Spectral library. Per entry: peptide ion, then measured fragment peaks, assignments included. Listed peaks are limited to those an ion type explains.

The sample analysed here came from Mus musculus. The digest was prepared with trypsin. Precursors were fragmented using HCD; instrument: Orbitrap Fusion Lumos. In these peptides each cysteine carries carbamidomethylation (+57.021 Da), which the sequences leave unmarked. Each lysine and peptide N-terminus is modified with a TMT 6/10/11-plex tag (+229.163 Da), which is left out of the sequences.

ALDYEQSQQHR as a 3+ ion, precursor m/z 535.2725
136.075 327 immonium Y
175.118 155 y1
230.170 75 tag ion
273.212 29 a1
276.137 23 y4-NH3++
295.151 29 y2-NH3
301.207 115 b1
312.177 85 y2
383.191 28 y6-H2O++
383.683 27 y6-NH3++
414.291 102 b2
423.210 28 y3-NH3
440.236 92 y3
529.318 999 b3
551.268 32 y4-NH3
568.295 105 y4
638.301 41 y5-NH3
655.327 313 y5
664.387 102 a4
692.381 375 b4
765.375 33 y6-H2O
766.360 141 y6-NH3
783.385 191 y6
793.429 96 a5
821.424 224 b5
894.417 27 y7-H2O
912.429 43 y7
949.483 39 b6
Assignment confidence: confident

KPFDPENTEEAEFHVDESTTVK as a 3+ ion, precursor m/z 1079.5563
230.170 573 tag ion
376.275 679 y1
473.791 509 b4++
475.344 118 y2
559.432 143 a1
576.391 148 y3
587.428 626 b1
643.860 128 b7++
677.439 151 y4
694.387 177 b8++
758.905 154 b9++
764.471 235 y5
823.427 269 b10++
858.945 214 b11++
893.513 252 y6
923.467 362 b12++
946.576 999 b4
1008.541 606 y7
1065.530 113 b14++
1107.608 464 y8
1244.668 276 y9
1391.735 126 y10
Assignment confidence: confident

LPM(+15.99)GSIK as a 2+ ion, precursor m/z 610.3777
230.170 488 tag ion
315.260 310 a1
343.254 395 b1
376.276 145 y1
407.256 33 y6-CH4SO++
412.312 18 a2
439.255 52 y6++
489.360 64 y2
576.392 41 y3
578.379 999 precursor-CH4SO++
633.413 152 y4
667.398 22 b5-CH4SO
716.451 97 y5-CH4SO
813.503 949 y6-CH4SO
877.501 160 y6
Assignment confidence: confident